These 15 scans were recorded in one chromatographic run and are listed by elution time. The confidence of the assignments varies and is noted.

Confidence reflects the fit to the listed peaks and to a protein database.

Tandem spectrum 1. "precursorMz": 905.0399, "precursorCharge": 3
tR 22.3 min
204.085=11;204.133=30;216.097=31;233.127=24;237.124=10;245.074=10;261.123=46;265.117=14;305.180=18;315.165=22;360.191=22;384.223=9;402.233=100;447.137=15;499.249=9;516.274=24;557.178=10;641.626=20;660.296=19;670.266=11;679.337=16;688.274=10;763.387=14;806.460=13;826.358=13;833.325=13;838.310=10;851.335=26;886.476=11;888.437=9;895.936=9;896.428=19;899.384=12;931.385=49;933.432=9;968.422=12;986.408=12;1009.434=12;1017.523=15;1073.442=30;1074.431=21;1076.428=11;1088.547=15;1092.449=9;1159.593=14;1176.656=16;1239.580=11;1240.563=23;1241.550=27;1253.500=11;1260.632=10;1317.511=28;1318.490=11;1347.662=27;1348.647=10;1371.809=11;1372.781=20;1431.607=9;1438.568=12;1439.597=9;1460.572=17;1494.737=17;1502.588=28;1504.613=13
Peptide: GIDSEDAYPYVGQDESC[+57.0215]M[+15.9949]YNPTGK as its M+1 isotope
Match probability: 90%
Modified residues: carbamidomethylation on C17 and oxidation on M18 | Formula: C114H166N28O45S2 | Intensity explained: 44% | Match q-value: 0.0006 | Taxon: Canis lupus
Annotation: {"y_4": 402.233, "y_16^2+": 931.385, "y_2": 204.133, "y_9": 1073.442, "y_13": 1502.588, "y_11": 1317.511, "b_8": 851.335, "y_5": 516.274, "int(PYV)": 360.191, "int(PYVGQD)": 660.296, "y_3": 305.180, "y_6": 679.337, "int(DSED)": 447.137, "b_8-H2O": 833.325, "y_8": 986.408, "y_16-CH4SO^2+": 899.384, "y_9-CH4SO": 1009.434, "b_7-H2O": 670.266, "y_11-CH4SO": 1253.500, "b_7": 688.274, "y_5-NH3": 499.249, "y_4-H2O": 384.223}

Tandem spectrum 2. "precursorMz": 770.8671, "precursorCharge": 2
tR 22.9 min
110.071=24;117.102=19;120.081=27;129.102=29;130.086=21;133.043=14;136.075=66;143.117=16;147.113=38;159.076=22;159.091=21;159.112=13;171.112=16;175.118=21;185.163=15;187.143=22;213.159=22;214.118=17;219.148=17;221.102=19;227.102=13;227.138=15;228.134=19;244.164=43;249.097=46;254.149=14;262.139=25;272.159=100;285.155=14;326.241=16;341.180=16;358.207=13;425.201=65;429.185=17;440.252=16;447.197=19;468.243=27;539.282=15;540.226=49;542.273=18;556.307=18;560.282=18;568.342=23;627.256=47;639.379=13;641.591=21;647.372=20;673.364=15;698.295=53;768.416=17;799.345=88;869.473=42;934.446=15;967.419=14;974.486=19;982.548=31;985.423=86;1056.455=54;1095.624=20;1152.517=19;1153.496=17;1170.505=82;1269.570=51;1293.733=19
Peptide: TGIVNAWTASN[+0.9840]YDK
Match probability: 99%
Modified residues: deamidation on N11 | Formula: C68H101N17O24 | Error: -0.6 ppm | Intensity explained: 62% | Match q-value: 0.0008
Annotation: {"b_3": 272.159, "y_7": 799.345, "y_8": 985.423, "y_10": 1170.505, "imm Y": 136.075, "y_3": 425.201, "y_9": 1056.455, "y_6": 698.295, "y_11": 1269.570, "y_4": 540.226, "y_5": 627.256, "a_3": 244.164, "y_1": 147.113, "y_1-H2O": 129.102, "b_5-NH3": 468.243, "y_2": 262.139, "b_2": 159.076, "int(IV)": 213.159, "imm W": 159.091, "y_1-NH3": 130.086, "b_6": 556.307, "int(VN)": 214.118, "int(GI-CO)": 143.117, "int(GI)": 171.112, "int(IV-CO)": 185.163, "b_6-NH3": 539.282, "y_8-H2O": 967.419, "b_3-H2O": 254.149, "int(VNA)": 285.155}

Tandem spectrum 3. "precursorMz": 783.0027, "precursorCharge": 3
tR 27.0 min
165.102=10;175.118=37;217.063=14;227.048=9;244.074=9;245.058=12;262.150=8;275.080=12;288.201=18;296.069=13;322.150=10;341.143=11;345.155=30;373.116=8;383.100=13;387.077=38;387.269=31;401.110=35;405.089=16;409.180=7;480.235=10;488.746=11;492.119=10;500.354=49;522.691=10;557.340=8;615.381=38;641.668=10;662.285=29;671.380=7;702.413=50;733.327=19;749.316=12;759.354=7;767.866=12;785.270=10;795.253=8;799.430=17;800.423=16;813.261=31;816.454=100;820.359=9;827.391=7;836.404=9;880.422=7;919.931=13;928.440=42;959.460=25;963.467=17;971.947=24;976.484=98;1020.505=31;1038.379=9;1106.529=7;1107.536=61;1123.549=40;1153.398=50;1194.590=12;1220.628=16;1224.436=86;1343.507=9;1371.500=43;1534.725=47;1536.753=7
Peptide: C[+39.9949]TC[+57.0215]SPSHPQDAFC[+57.0215]NSDIVIR
Match probability: 75%
Competing matches: anything else (25%)
Annotation: {"y_7": 816.454, "y_8": 976.484, "b_11": 1224.436, "y_6": 702.413, "b_10": 1153.398, "y_4": 500.354, "y_13": 1534.725, "b_12": 1371.500, "y_16^2+": 928.440, "y_9": 1123.549, "y_5": 615.381, "b_3-H2O": 387.077, "y_1": 175.118, "b_7": 813.261, "y_3": 387.269, "int(PSHPQD)": 662.285, "y_8-NH3": 959.460, "y_17^2+": 971.947, "y_2": 288.201, "y_7-NH3": 799.430, "b_3": 405.089, "a_2": 217.063, "y_16-NH3^2+": 919.931, "int(C[+57.0215]N)": 275.080, "b_2": 245.058, "y_10": 1194.590, "y_13^2+": 767.866, "y_8^2+": 488.746, "int(PQD)": 341.143, "int(PSH)": 322.150, "y_8-NH3^2+": 480.235, "b_4": 492.119, "a_7": 785.270, "a_12": 1343.507, "b_9": 1038.379, "b_2-H2O": 227.048, "b_7-H2O": 795.253, "y_13-NH3^2+": 759.354, "y_9-NH3": 1106.529, "y_14-H2O^2+": 827.391, "int(SPSH)": 409.180}

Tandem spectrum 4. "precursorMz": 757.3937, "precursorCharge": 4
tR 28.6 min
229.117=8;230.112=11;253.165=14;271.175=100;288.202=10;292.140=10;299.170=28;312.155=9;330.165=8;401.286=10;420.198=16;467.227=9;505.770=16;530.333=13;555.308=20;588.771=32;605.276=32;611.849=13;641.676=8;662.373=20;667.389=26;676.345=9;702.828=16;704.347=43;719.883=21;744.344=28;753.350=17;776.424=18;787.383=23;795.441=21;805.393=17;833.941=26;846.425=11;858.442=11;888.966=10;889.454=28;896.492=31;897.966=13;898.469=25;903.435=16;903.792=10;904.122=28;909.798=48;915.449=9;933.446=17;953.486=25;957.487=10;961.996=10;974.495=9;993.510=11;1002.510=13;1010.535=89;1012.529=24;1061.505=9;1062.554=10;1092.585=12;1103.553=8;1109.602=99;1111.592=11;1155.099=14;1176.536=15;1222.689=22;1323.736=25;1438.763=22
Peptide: GAGIPGHQGQVTQQDLDTIVNTQHEILR as its M+1 isotope
Match probability: 99%
Modified residues: none | Formula: C128H209N41O44 | Intensity explained: 73% | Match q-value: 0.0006 | Taxon: Canis lupus
Annotation: {"y_2-NH3": 271.175, "y_9": 1109.602, "y_8": 1010.535, "y_24^3+": 909.798, "int(PGHQGQ)": 605.276, "y_7": 896.492, "b_4": 299.170, "y_15-NH3^2+": 889.454, "y_14^2+": 833.941, "y_5": 667.389, "y_15^2+ isotope": 898.469, "y_11": 1323.736, "y_16-NH3^2+": 953.486, "y_17^2+": 1012.529, "y_10": 1222.689, "y_12": 1438.763, "y_6": 795.441, "y_12^2+": 719.883, "y_11^2+": 662.373, "y_9^2+": 555.308, "y_13^2+": 776.424, "b_10": 903.435, "int(PGHQ)": 420.198, "y_8^2+": 505.770, "y_4": 530.333, "y_15^2+": 897.966, "b_11": 1002.510, "y_10^2+": 611.849, "y_9-NH3": 1092.585, "y_22^3+": 858.442, "int(TQ)": 230.112, "y_8-NH3": 993.510, "int(PGH)": 292.140, "y_2": 288.202, "y_15-H2O^2+": 888.966, "y_3": 401.286, "y_16^2+": 961.996, "int(LDT-H2O)": 312.155, "int(DL)": 229.117, "b_12": 1103.553, "y_16^3+": 641.676, "int(LDT)": 330.165}

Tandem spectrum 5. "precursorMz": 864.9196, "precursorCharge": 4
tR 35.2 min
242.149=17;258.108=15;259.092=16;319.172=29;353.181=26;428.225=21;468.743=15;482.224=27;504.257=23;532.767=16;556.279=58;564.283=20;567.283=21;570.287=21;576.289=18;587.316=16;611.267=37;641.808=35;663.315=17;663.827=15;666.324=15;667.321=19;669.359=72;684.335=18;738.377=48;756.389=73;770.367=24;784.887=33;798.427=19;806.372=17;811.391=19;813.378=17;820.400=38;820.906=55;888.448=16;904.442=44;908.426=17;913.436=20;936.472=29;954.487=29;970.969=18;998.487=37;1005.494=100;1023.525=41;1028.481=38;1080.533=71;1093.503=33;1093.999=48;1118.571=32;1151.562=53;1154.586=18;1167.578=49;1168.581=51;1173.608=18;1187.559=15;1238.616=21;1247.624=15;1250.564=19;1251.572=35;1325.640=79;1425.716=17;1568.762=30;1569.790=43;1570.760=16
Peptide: LPSGSGAVSPTAGSVMDNWAGSVSASGPELQGAGHSK as its M+3 isotope
Match probability: 70%
Competing matches: LPSGSGAVSPTAGSVMDN[+0.9840]WAGSVSASGPELQGAGHSK as its M+2 isotope (20%)
Taxon: Canis lupus
Annotation under the best match: {"y_10-H2O": 1005.494, "y_14": 1325.640, "b_9": 756.389, "b_8": 669.359, "y_11": 1080.533, "y_6": 556.279, "y_18^2+ isotope": 820.906, "b_14-H2O": 1151.562, "y_12 isotope": 1168.581, "y_12": 1167.578, "b_9-H2O": 738.377, "y_22^2+ isotope": 1093.999, "y_19-H2O^2+": 904.442, "y_10": 1023.525, "y_18^2+": 820.400, "y_17^2+": 784.887, "y_22^2+": 1093.503, "y_17": 1568.762, "b_11-H2O": 936.472, "b_11": 954.487, "y_4": 428.225, "y_13": 1238.616, "b_7": 570.287, "y_19^2+": 913.436, "y_18-H2O^2+": 811.391, "y_26^2+": 1250.564, "y_7-NH3": 667.321, "y_7": 684.335, "y_14^2+": 663.315, "int(LQ)": 242.149, "y_7-H2O": 666.324}

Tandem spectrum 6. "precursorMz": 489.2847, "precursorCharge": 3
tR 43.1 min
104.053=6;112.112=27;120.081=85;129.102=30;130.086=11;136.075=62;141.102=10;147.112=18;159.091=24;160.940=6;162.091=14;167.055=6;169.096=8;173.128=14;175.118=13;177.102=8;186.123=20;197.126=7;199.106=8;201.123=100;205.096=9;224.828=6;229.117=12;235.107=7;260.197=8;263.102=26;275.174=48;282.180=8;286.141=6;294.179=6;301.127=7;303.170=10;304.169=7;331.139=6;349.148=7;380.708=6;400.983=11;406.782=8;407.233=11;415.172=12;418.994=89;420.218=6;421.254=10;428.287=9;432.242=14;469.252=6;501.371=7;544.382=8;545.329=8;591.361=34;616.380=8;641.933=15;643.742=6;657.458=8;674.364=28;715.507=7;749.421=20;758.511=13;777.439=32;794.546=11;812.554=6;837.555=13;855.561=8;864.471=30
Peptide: FGVSGYPTIK[+43.0058]ILK
Match probability: 75%
Competing matches: anything else (25%)
Annotation: {"imm F": 120.081, "imm Y": 136.075, "y_1-H2O": 129.102, "y_1": 147.112, "y_6": 758.511, "y_7-H2O": 837.555, "y_1-NH3": 130.086, "y_11^3+": 421.254, "y_7^2+": 428.287, "b_2": 205.096, "a_2": 177.102, "y_2": 260.197, "y_4": 544.382, "y_7": 855.561, "y_5": 657.458, "b_3": 304.169}

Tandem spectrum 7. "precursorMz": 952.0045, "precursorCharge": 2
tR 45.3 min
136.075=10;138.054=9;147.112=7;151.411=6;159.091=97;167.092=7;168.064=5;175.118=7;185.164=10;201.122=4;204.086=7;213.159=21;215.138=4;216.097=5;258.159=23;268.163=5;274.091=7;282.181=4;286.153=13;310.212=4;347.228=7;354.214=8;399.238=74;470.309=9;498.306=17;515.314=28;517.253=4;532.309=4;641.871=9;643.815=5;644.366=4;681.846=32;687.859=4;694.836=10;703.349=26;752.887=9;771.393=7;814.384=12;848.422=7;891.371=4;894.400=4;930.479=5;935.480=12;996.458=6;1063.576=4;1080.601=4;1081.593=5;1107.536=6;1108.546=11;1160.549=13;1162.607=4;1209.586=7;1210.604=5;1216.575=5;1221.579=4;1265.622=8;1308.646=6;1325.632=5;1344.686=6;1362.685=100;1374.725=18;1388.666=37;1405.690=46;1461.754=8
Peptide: none found

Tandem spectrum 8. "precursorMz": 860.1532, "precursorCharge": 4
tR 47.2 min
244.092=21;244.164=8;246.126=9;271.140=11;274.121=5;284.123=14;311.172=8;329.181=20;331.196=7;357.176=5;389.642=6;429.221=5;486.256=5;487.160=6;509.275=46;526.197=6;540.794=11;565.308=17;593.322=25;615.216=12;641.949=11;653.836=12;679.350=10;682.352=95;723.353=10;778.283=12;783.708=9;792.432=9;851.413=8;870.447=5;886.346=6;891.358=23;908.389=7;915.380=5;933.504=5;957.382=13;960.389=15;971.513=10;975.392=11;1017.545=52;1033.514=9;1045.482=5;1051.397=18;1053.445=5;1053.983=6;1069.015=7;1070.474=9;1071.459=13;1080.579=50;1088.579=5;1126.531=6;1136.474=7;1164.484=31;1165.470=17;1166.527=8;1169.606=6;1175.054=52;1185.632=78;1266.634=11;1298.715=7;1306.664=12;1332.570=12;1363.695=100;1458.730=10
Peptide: GVNWC[+57.0215]EGTALPN[+0.9840]GGC[+57.0215]QYLC[+57.0215]LPAPQINPHSPK as its M+1 isotope
Match probability: 90%
Modified residues: carbamidomethylation on C5, deamidation on N12, carbamidomethylation on C15 and carbamidomethylation on C19 | Formula: C149H226N42O46S3 | Intensity explained: 39%
Annotation: {"y_11": 1185.632, "y_21^2+": 1175.054, "y_9": 1017.545, "y_9^2+": 509.275, "y_11^2+": 593.322, "y_5": 565.308, "b_9-H2O": 957.382, "b_10-NH3": 1071.459, "int(PN[+0.9840]GGC[+57.0215]Q)": 615.216, "b_3": 271.140, "b_9": 975.392, "y_6": 679.350, "b_10-H2O": 1070.474, "y_21^3+": 783.708, "y_7": 792.432, "y_2": 244.164, "y_12": 1298.715, "y_3": 331.196, "y_19^2+": 1069.015, "int(PN[+0.9840]GGC[+57.0215])": 487.160, "y_20^2+": 1126.531, "b_8-H2O": 886.346, "y_10": 1088.579}

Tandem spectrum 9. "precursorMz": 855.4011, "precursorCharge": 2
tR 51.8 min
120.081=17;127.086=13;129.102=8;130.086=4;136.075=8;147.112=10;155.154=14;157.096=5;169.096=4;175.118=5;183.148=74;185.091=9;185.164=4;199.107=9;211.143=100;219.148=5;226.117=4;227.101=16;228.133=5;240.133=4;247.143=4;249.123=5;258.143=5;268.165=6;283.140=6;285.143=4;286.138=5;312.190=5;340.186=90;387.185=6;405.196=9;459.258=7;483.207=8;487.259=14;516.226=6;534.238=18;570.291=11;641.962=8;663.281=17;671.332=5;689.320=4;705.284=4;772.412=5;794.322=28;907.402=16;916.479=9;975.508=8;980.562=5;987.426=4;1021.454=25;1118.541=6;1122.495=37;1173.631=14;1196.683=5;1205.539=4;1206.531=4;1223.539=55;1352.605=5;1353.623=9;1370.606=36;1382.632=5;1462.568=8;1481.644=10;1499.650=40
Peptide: [+26.0157]-IAEFTTNLMEEEEK
Match probability: 75%
Competing matches: anything else (25%)
Annotation: {"b_2": 211.143, "b_3": 340.186, "a_2": 183.148, "y_10": 1223.539, "y_12": 1499.650, "y_9": 1122.495, "y_11": 1370.606, "y_6": 794.322, "y_8": 1021.454, "y_4": 534.238, "imm F": 120.081, "y_5": 663.281, "y_7": 907.402, "b_4": 487.259, "b_5-H2O": 570.291, "y_12-H2O": 1481.644, "y_1": 147.112, "b_8": 916.479, "y_3": 405.196, "y_1-H2O": 129.102, "a_4": 459.258, "y_4-H2O": 516.226, "y_3-H2O": 387.185, "y_2-H2O": 258.143, "a_3": 312.190, "b_6-H2O": 671.332, "y_11-H2O": 1352.605, "int(NL)": 228.133, "int(FT)": 249.123, "y_1-NH3": 130.086, "y_10-H2O": 1205.539}

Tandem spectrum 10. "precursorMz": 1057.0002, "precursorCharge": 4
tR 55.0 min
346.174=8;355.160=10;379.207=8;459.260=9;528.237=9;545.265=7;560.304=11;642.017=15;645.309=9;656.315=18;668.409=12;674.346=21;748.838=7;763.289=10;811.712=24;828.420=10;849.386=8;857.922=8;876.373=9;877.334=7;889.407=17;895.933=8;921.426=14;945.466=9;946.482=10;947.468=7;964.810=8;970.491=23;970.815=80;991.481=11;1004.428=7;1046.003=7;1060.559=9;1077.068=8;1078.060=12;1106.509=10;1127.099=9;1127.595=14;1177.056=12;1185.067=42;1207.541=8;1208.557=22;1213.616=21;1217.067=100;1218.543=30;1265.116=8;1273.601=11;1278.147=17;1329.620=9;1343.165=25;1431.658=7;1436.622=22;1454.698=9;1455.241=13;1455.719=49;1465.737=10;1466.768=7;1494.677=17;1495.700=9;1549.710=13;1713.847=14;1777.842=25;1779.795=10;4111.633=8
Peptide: TPFITNPGYDTGN[+0.9840]GIQLPGTSGQQPSVGQQM[+15.9949]IFEEHGFR as its M+2 isotope
Match probability: 90%
Modified residues: deamidation on N13 and oxidation on M31 | Formula: C185H276N50O62S | Intensity explained: 42%
Annotation: {"y_22^2+": 1217.067, "y_22-CH4SO^2+": 1185.067, "y_15": 1777.842, "y_22^3+": 811.712, "b_14": 1436.622, "y_22-NH3^2+": 1208.557, "b_6": 674.346, "y_12": 1494.677, "y_15^2+": 889.407, "y_7": 921.426, "b_15": 1549.710, "y_23^2+": 1273.601, "b_9": 991.481, "b_5": 560.304, "b_8": 828.420, "b_10": 1106.509, "y_5": 645.309, "b_4": 459.260, "int(PGTSGQ)": 528.237, "b_3": 346.174, "b_11": 1207.541, "y_3": 379.207}

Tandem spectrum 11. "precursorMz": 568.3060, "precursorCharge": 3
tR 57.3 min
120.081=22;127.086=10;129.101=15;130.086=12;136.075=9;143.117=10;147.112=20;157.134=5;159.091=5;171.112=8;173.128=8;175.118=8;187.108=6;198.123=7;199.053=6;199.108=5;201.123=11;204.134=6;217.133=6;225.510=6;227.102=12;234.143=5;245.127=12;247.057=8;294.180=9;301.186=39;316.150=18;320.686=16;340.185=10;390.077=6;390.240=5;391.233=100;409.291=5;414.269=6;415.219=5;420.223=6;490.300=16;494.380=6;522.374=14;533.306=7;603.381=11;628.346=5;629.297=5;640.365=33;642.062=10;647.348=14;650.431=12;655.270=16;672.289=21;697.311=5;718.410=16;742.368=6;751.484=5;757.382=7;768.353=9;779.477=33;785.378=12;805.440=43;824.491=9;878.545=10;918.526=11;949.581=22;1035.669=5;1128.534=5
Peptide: K[+43.0058]AQDEGLLSDIVPFK
Match probability: 85%
Competing matches: anything else (15%)
Modified residues: carbamylation on K1 | Formula: C76H123N19O25 | Error: +1.4 ppm | Intensity explained: 44%
Annotation: {"y_3": 391.233, "y_7": 805.440, "imm F": 120.081, "b_6": 672.289, "y_1": 147.112, "int(LSD)": 316.150, "b_6-NH3": 655.270, "y_6": 718.410, "y_4": 490.300, "y_1-H2O": 129.101, "y_1-NH3": 130.086, "b_7": 785.378, "y_5": 603.381, "y_8": 918.526, "b_7-NH3": 768.353, "y_2": 294.180, "a_7": 757.382, "int(SDIV)": 415.219}

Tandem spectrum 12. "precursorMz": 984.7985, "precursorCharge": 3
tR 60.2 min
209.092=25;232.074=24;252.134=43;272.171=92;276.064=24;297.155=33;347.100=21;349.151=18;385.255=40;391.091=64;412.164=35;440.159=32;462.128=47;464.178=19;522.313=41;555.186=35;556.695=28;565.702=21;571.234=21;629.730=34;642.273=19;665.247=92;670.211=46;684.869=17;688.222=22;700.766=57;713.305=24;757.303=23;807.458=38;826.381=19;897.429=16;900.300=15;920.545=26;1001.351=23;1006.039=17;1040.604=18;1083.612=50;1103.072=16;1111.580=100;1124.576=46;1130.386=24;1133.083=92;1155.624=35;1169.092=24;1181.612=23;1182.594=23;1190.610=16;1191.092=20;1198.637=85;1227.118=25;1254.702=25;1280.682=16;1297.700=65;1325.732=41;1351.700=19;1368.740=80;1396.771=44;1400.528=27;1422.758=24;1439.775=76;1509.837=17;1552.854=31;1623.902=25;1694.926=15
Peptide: EPAC[+57.0215]DDPDTEQAALAAVDYINK[+43.0058]HLPR
Match probability: 80%
Competing matches: PEAC[+57.0215]DDPDTEQAALAAVDYINK[+43.0058]HLPR (5%)
Annotation under the best match: {"y_20^2+": 1133.083, "y_2": 272.171, "y_9": 1198.637, "y_11": 1368.740, "y_12": 1439.775, "y_10": 1297.700, "int(C[+57.0215]DD)": 391.091, "y_8": 1083.612, "int(AC[+57.0215]DD)": 462.128, "y_20-NH3^2+": 1124.576, "b_6-H2O": 670.211, "y_4": 522.313, "y_3": 385.255, "y_6": 807.458, "b_5-H2O": 555.186, "b_4-H2O": 440.159, "y_13": 1552.854, "b_13": 1400.528, "y_7": 920.545, "y_14": 1623.902, "b_2-H2O": 209.092, "int(AC[+57.0215])": 232.074, "y_12-NH3": 1422.758, "int(C[+57.0215]D)": 276.064, "b_10": 1130.386, "b_9": 1001.351, "y_9-NH3": 1181.612, "b_6": 688.222, "int(PDTEQ)": 571.234, "int(AC[+57.0215]D)": 347.100, "int(PDTEQA)": 642.273, "y_11-NH3": 1351.700, "y_11^2+": 684.869, "y_10-NH3": 1280.682, "y_21^2+": 1190.610, "y_15": 1694.926, "b_8": 900.300}

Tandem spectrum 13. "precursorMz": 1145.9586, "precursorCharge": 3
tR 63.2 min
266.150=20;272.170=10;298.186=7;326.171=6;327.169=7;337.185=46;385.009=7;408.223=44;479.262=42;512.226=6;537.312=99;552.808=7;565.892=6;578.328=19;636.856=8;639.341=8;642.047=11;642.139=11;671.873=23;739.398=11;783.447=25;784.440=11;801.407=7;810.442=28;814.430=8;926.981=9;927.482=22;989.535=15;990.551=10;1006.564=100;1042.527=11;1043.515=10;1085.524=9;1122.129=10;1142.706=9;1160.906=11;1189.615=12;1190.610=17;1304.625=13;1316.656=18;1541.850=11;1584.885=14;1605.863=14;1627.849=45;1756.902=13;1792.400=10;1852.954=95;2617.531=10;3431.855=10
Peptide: K[+43.0058]PAAGLSAAPVPPAAAAVPGAPLLDFGSDFVPPAPR
Match probability: 35%
Competing matches: anything else (65%)
Annotation: {"b_11": 1006.564, "y_5": 537.312, "y_18": 1852.954, "int(PPAA)": 337.185, "y_15": 1627.849, "int(PPAAA)": 408.223, "int(PPAAAA)": 479.262, "b_9": 810.442, "y_7": 783.447, "b_15^2+": 671.873, "int(PPA)": 266.150, "b_11-NH3": 989.535, "y_12": 1304.625, "y_10": 1042.527, "y_2": 272.170, "y_18^2+": 926.981, "y_15^2+": 814.430, "b_7-NH3^2+": 326.171}

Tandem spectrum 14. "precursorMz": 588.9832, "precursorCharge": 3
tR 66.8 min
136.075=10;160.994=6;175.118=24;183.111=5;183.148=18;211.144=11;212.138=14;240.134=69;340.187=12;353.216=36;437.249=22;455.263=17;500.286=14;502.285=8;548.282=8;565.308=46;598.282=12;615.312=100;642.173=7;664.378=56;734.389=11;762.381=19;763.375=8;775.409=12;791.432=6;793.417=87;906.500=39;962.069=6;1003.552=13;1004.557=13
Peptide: [+26.0157]-VNLFDFPLEVQYVR
Match probability: 90%
Modified residues: an acetaldehyde adduct on the N-terminus | Error: +1.8 ppm | Intensity explained: 92% | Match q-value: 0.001
Annotation: {"b_5": 615.312, "y_6": 793.417, "b_2": 240.134, "y_5": 664.378, "y_4": 565.308, "y_7": 906.500, "b_3": 353.216, "y_1": 175.118, "y_3": 437.249, "b_6": 762.381, "int(PL-CO)": 183.148, "b_4": 500.286, "a_2": 212.138, "y_8 isotope": 1004.557, "y_8": 1003.552, "b_5-NH3": 598.282, "int(PLE)": 340.187, "y_6-H2O": 775.409, "a_6": 734.389, "int(PL)": 211.144, "imm Y": 136.075, "y_8^2+": 502.285, "y_4-NH3": 548.282}

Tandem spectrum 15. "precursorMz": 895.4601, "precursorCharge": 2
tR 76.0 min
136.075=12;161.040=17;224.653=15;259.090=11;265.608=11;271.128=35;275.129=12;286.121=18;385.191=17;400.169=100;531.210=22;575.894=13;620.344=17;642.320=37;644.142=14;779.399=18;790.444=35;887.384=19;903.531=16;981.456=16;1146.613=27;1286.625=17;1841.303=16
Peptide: [+27.9949]-LEEMINELAVAMTAVK
Match probability: 40%
Competing matches: anything else (60%)
Annotation: {"b_3": 400.169, "b_2": 271.128, "y_8": 790.444, "y_11": 1146.613, "b_4": 531.210, "b_7": 887.384, "y_6": 620.344, "y_9": 903.531, "int(EE)": 259.090}

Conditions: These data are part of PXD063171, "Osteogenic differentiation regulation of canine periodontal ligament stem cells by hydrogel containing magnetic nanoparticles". The origin of the sample is Canis lupus lupus. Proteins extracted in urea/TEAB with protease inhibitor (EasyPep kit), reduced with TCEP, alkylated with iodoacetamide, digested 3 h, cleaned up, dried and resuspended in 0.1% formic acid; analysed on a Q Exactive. Peptides were produced with trypsin as the protease. Acquisition instrument: Q Exactive.